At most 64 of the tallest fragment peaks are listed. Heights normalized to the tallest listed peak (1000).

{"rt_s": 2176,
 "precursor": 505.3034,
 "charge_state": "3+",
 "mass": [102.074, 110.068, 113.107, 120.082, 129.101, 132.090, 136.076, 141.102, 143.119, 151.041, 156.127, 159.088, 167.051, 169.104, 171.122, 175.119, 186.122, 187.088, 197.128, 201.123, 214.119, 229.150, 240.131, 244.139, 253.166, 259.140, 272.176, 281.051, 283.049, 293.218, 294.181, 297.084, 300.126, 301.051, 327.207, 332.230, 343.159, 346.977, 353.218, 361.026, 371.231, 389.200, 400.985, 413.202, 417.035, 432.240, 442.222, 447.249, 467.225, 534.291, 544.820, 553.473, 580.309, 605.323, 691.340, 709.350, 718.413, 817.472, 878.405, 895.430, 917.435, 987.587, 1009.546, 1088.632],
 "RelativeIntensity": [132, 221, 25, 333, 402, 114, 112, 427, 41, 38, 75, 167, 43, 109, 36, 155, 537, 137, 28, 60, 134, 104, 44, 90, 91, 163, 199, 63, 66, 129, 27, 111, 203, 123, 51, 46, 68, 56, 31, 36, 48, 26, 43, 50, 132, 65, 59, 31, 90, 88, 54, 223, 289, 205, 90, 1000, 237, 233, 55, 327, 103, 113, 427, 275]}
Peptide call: NVIVTGIVLASDGKK - 99%
Modifications: none | Formula: C67H120N18O21 | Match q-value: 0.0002 | Measured neutral mass: 1512.888 Da | Stretches of unproven order: N1-V2, G6-I7, G13-K15
Ions assigned:
332.230,y_3
447.249,y_4
534.291,y_5
605.323,y_6
718.413,y_7
817.472,y_8
987.587,y_10
1088.632,y_11
544.820,y_11^2
214.119,b_2
327.207,b_3
129.101,y_1-H2O
186.122,a_2
371.231,internal IVTG

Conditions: The peptides come from proteins digested with trypsin.